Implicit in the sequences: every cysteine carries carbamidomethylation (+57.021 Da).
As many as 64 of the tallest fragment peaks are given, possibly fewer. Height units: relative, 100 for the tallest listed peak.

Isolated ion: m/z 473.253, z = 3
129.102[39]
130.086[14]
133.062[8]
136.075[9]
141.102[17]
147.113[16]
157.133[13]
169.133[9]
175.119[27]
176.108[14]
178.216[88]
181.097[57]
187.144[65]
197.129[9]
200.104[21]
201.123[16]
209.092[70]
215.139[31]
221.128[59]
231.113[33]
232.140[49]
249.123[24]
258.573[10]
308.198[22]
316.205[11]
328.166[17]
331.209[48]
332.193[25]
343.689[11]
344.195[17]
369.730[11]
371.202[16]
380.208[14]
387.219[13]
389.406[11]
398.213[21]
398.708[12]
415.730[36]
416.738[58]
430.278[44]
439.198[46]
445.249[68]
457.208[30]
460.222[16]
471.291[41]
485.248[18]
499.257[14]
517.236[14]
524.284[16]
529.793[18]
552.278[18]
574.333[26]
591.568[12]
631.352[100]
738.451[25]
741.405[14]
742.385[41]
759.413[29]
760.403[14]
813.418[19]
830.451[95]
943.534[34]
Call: EPFTIAQGK(+114.04)GQK, probability 99%
PTMs: a diglycine remnant of ubiquitin on K9
Elemental formula: C62H100N18O20
Calculated mass: 1416.7361 Da
Matched intensity: 34%
Bonds covered: 7 of 11
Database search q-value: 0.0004
Observed mass: 1416.737 Da
Order not fixed by the main ion series: E1-T4, G10-Q11
Ion assignments: 631.352 = y5, 830.451 = y7, 209.092 = b2-H2O, 742.385 = y6-NH3, 129.102 = y1-H2O, 415.730 = y7++, 943.534 = y8, 457.208 = b4-H2O, 759.413 = y6, 574.333 = y4, 332.193 = y3, 813.418 = y7-NH3, 485.248 = internal-QGK(+114.04)G, 147.113 = y1, 380.208 = y6++, 130.086 = y1-NH3

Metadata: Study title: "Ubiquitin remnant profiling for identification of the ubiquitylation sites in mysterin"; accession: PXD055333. In terms of species, the sample is from Homo sapiens. The sample: strain: HEK293T; material: cells; genotype: mysterin RING finger mutant (H4014N) overexpression; extract: K-ε-GG ubiquitin remnant peptide enrichment. Protease used: trypsin. Mass spectrometer: Orbitrap Fusion Lumos. Fragmentation method: HCD.